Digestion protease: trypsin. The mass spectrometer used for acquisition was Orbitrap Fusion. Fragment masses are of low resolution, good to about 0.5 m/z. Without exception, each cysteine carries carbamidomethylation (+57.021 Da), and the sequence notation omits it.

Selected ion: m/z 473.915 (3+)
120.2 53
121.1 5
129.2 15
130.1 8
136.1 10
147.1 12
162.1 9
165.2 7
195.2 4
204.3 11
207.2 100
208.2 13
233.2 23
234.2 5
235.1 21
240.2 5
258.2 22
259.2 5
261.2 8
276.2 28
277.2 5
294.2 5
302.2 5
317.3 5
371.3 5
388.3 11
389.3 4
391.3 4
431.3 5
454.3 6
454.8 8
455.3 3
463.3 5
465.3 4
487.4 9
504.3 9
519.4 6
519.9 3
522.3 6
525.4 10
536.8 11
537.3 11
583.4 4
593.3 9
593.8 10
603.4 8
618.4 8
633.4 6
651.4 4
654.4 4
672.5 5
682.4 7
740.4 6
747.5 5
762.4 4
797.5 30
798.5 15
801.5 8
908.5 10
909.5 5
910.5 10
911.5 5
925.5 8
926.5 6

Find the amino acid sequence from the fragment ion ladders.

The precursor sits at m/z 473.915 with charge 3+, so the neutral mass is 1418.723 Da.

y-ion ladder, read starting at the C-terminus, from H2O plus a proton (19.018):
y1 147.1: +128.1 = K/Q
y2 276.2: +129.1 = E
y3 391.3: +115.1 = D
y4 504.3: +113.0 = L/I
y5 603.4: +99.1 = V
y6 740.4: +137.0 = H
y7 797.5: +57.1 = G
y8 925.5: +128.0 = K/Q
MH+ - last y ion: 494.2 = an unread stretch

Combined: [494.2](K/Q)GHVLDE(K/Q). These steps give only the mass of each gap. Mass does not tell L from I, so L stands for either.

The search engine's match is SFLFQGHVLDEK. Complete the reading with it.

SFLF accounts for the 494.2 gap (calc. 494.253).
The whole peptide comes to 1418.719 Da, against 1418.723 measured.

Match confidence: 99%
Labelled peaks: y1 at 147.1, y2 at 276.2, y3 at 391.3, y4 at 504.3, y5 at 603.4, y5²⁺ at 302.2, y6 at 740.4, y7 at 797.5, y8 at 925.5, y8²⁺ at 463.3, y9²⁺ at 536.8, y10²⁺ at 593.3, b2 at 235.1, y1-H2O at 129.2, y2-H2O at 258.2, y4-NH3 at 487.4, a2 at 207.2, immonium F at 120.2, y7 isotope at 798.5